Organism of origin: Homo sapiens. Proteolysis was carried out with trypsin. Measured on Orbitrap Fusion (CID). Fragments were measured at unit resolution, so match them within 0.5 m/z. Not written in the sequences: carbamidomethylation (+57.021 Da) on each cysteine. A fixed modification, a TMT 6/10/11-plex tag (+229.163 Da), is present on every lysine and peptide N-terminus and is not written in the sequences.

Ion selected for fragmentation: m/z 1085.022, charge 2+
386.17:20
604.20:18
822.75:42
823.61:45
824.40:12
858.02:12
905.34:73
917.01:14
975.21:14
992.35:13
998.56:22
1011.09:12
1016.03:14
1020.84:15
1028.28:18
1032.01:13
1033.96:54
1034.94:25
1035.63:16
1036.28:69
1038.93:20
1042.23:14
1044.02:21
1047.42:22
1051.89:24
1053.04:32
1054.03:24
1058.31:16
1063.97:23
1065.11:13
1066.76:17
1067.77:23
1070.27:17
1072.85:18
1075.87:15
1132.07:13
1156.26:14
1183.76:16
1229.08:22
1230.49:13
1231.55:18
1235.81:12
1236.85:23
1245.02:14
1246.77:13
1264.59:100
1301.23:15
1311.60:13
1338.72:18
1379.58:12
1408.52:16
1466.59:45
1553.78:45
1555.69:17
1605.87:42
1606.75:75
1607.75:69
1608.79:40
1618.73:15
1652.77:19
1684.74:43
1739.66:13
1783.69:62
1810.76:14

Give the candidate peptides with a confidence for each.
EASSVSDFNQNFEVPNR [0.99]

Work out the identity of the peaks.
386.17 is y3, 604.20 is b4, 905.34 is b7, 1075.87 is p-H2O^2, 1264.59 is y10, 1379.58 is y11, 1408.52 is b11, 1466.59 is y12, 1555.69 is b12, 1652.77 is y14, 1684.74 is b13, 1739.66 is y15, 1783.69 is b14, 1810.76 is y16

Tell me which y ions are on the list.
y3, y10, y11, y12, y14, y15 and y16.